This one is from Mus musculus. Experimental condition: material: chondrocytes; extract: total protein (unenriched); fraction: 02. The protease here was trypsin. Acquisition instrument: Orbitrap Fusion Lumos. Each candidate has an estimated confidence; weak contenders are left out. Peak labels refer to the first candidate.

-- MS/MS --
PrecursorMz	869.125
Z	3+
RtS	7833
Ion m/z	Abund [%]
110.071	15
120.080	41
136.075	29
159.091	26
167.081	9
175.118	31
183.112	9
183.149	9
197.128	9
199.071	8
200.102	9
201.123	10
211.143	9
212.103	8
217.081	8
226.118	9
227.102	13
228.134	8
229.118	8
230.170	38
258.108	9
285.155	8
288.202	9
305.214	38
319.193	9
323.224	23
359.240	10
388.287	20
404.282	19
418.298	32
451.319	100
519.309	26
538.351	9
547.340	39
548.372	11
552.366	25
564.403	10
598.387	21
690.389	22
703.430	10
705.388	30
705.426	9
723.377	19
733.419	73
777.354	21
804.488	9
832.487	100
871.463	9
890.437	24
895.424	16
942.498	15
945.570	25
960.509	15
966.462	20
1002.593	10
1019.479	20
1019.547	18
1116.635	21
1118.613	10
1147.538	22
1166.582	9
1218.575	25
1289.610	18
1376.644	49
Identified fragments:
175.12: y1+
288.20: y2+
359.24: y3+
777.35: y6+
890.44: y7+
1019.48: y8+
1147.54: y9+
1218.58: y10+
1289.61: y11+
1376.64: y12+
418.30: b1+
547.34: b2+
733.42: b3+
832.49: b4+
945.57: b5+
1002.59: b6+
1116.64: b7+
705.43: a3+
804.49: a4+
183.11: internal-IS-H2O
200.10: internal-AQ
201.12: internal-IS
228.13: internal-NI
258.11: internal-QE
285.16: internal-LGN
159.09: W immonium
305.21: intact tag
Sequence: [TMTpro]-LEWVLGNISAAQELC[Carbamidomethyl]EEALR
Assignment confidence: 0.99
Mods: a TMTpro tag on the N-terminus and carbamidomethylation on C15
Calculated mass: 2604.3542 Da
Bonds covered: 17 of 19
From protein: Pre-mRNA-processing factor 6 (Prpf6, Q91YR7)
Residues: 684-703
Species: Mus musculus